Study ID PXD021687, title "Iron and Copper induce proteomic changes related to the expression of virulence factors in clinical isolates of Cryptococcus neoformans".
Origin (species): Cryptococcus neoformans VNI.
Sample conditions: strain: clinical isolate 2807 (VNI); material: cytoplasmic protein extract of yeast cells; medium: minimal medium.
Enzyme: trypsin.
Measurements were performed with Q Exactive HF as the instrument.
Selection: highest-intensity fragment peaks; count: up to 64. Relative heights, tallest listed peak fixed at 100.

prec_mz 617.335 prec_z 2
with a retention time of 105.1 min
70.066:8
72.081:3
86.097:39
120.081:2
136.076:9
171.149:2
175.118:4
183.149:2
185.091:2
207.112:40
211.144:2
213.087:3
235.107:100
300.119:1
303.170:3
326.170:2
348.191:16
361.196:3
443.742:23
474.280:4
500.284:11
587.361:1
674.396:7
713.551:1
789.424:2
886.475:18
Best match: AYLPDSILWR (confidence 0.99)
Theoretical neutral mass: 1232.6554 Da; Share of listed intensity explained: 97%; Bonds covered: 8 of 9; Measured neutral mass: 1232.655 Da; Residues whose order the peaks leave open: A1-Y2
Annotated peaks:
175.118: y1
361.196: y2
474.280: y3
587.361: y4
674.396: y5
789.424: y6
886.475: y7
443.742: y7++
500.284: y8++
235.107: b2
348.191: b3
207.112: a2
183.149: int. LP-CO
185.091: int. PD-CO
211.144: int. LP
213.087: int. PD
300.119: int. PDS
326.170: int. LPD
70.066: immonium P
86.097: immonium L/I
136.076: immonium Y